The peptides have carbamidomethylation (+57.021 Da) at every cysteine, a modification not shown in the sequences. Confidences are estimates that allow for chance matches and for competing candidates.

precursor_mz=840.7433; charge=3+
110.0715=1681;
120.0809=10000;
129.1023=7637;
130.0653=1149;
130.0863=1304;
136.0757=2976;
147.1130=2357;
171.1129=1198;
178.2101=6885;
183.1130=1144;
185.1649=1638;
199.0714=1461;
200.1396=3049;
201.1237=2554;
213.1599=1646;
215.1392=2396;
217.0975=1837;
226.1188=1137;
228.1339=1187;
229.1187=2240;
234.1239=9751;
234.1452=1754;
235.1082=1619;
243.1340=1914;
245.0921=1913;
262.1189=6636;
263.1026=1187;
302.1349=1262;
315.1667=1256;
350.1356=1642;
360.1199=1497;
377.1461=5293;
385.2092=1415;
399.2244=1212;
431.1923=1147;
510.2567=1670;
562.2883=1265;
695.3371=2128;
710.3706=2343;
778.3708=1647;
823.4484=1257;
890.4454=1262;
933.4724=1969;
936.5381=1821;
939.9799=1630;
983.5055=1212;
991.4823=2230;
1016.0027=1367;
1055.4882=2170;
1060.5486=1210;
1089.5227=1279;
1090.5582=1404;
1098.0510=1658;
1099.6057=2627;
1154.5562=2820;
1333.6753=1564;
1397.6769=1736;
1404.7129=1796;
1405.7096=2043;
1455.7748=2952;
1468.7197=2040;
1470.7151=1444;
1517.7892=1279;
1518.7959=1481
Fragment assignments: none
Candidate peptides: no reliable match

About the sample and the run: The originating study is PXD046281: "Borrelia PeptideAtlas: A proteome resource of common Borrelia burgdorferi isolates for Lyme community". Organism(s): Borreliella burgdorferi. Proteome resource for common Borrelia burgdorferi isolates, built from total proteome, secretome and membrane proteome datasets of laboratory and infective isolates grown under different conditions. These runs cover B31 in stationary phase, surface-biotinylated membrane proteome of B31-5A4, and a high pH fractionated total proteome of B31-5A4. Sample details: run type: fraction series; strain: B31-5A4; extract: total proteome, high pH reversed-phase fractionation; fraction: fraction 8.